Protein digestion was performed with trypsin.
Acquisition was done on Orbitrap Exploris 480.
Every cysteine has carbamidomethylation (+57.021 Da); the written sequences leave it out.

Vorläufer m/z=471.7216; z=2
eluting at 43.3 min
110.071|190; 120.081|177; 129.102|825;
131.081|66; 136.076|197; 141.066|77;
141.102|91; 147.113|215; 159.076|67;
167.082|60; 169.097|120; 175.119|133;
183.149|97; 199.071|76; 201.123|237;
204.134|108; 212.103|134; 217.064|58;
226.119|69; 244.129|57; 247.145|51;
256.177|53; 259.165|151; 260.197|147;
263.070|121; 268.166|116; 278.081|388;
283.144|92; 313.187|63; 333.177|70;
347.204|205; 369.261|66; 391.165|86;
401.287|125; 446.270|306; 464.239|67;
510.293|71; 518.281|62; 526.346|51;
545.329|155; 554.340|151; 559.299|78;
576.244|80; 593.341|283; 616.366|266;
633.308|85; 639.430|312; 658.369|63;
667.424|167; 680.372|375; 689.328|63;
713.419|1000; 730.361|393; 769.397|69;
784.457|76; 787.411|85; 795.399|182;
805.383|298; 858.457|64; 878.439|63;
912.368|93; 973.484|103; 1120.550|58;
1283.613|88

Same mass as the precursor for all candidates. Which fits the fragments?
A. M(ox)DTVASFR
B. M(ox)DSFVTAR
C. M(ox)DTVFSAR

M(ox)DSFVTAR, option B. Matched b and y ions per candidate: 4 for A, 7 for B and 4 for C.

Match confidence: near certain, 99%
Fragment annotation: 680.37 is y6 | 446.27 is y4 | 593.34 is y5 | 347.20 is y3 | 795.40 is y7 | 120.08 is F immonium | 175.12 is y1 | 263.07 is b2 | 199.07 is b2-CH4SO
Likely interfering peptide: KYFDKPDEELK/3 at m/z 471.24, with 147.11 is y1 | 260.20 is y2 | 518.28 is y4 | 633.31 is y5 | 730.36 is y6 | 858.46 is y7 | 973.48 is y8 | 1120.55 is y9 | 1283.61 is y10